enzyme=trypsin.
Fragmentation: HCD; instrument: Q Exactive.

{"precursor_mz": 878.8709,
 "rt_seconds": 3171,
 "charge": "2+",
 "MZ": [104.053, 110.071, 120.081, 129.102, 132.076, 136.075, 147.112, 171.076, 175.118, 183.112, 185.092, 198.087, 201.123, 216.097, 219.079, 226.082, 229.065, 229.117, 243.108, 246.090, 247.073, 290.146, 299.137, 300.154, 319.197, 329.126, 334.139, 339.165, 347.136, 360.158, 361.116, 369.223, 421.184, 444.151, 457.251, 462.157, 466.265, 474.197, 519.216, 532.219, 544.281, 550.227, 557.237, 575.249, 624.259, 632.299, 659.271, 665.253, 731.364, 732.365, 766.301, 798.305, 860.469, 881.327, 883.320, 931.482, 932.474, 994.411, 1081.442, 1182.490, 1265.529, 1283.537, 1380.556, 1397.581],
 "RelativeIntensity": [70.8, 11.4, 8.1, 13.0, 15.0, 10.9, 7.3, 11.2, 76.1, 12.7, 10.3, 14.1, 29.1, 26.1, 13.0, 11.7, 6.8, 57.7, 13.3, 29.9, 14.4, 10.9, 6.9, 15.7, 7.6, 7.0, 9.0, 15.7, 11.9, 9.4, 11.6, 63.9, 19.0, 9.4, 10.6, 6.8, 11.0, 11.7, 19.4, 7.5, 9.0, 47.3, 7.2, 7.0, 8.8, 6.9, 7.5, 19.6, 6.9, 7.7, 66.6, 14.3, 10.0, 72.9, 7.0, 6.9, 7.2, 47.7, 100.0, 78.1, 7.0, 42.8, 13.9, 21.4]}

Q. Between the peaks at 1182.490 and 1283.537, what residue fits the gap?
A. The gap comes to 101.047. The residue that fits is threonine (T), residue mass 101.048.

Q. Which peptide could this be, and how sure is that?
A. LDMNTTSLDTDEMDR - 99%

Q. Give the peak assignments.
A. 1081.442 is y9, 1182.490 is y10, 175.118 is y1, 881.327 is y7, 104.053 is imm M, 766.301 is y6, 229.117 is b2, 994.411 is y8, 550.227 is y4, 1283.537 is y11, 246.090 is int. MN, 201.123 is a2, 216.097 is int. NT, 1397.581 is y12, 665.253 is y5, 421.184 is y3, 247.073 is int. DM, 198.087 is int. NT-18, 1380.556 is y12-17, 219.079 is int. DM-28, 347.136 is int. MNT, 474.197 is b4, 361.116 is int. DMN, 290.146 is y2, 360.158 is b3, 532.219 is y4-18, 659.271 is b6-17, 557.237 is b5-18, 329.126 is int. MNT-18, 575.249 is b5, 1265.529 is y11-18

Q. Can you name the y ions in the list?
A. y1, y2, y3, y4, y5, y6, y7, y8, y9, y10, y11 and y12.

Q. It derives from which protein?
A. Caper, isoform A (Caper, Q9VM49), residues 415 to 429.

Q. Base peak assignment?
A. mz=1081.442; ion=y9; description=the last 9 residues (SLDTDEMDR), charge 1+